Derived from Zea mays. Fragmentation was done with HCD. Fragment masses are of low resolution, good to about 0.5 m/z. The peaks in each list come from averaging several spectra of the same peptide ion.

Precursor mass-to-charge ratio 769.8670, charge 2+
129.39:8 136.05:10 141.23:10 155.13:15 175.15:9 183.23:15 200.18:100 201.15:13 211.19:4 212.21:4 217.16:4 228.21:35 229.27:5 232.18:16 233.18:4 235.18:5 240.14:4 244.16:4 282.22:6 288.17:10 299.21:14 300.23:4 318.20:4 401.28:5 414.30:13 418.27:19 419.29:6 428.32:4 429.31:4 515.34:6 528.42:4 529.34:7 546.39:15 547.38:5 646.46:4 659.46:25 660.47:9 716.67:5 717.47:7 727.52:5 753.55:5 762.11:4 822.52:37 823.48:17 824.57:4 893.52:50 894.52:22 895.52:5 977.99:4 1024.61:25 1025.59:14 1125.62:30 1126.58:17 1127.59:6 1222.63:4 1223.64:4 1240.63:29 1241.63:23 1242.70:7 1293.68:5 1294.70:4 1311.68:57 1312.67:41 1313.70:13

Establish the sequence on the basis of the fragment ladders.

For precursor m/z 769.8670 and charge 2+: neutral mass 1537.719 Da.

y series, reading in from the C-terminus, initial value water plus a proton (19.018):
y1 175.15: +156.13 = R
y2 232.18: +57.03 = G
y ion 418.27: +186.09 = possibly W, or A + D, or E + G, or S + V
y ion 546.39: +128.12 = K/Q
y ion 659.46: +113.07 = L/I
y ion 822.52: +163.06 = Y
y ion 893.52: +71.00 = A
y ion 1024.61: +131.09 = M
y ion 1125.62: +101.01 = T
y ion 1240.63: +115.01 = D
y ion 1311.68: +71.05 = A
From the last y ion to the intact peptide (MH+): 227.05 = possibly A + R, or K/Q + V, or L/I + N

b ions in order from the N-terminus, measured from a proton (1.007):
b2 228.21: +227.20 = possibly A + R, or K/Q + V, or L/I + N
b3 299.21: +71.00 = A
b4 414.30: +115.09 = D
b5 515.34: +101.04 = T
b6 646.46: +131.12 = M
b7 717.47: +71.01 = A

These singly charged ions give only part of the sequence: <227.20>ADTMAYL(K/Q)<186.09>GR. Leu and Ile weigh the same, so both are written L.

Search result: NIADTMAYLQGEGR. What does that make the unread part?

NI accounts for the 227.20 gap (calc. 227.127).
GE accounts for the 186.09 gap (calc. 186.064).
Calculated mass 1537.719 Da; observed 1537.719 Da.

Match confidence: 99%
Fragment annotation:
* 136.05 = imm Y
* 175.15 = y1
* 200.18 = a2
* 211.19 = b2-17
* 228.21 = b2
* 232.18 = y2
* 282.22 = b3-17
* 299.21 = b3
* 401.28 = y4-17
* 414.30 = b4
* 418.27 = y4
* 419.29 = y4 isotope
* 515.34 = b5
* 528.42 = y5-18
* 529.34 = y5-17
* 546.39 = y5
* 547.38 = y5 isotope
* 646.46 = b6
* 659.46 = y6
* 660.47 = y6 isotope
* 717.47 = b7
* 822.52 = y7
* 823.48 = y7 isotope
* 893.52 = y8
* 894.52 = y8 isotope
* 1024.61 = y9
* 1025.59 = y9 isotope
* 1125.62 = y10
* 1126.58 = y10 isotope
* 1222.63 = y11-18
* 1240.63 = y11
* 1241.63 = y11 isotope
* 1293.68 = y12-18
* 1311.68 = y12
* 1312.67 = y12 isotope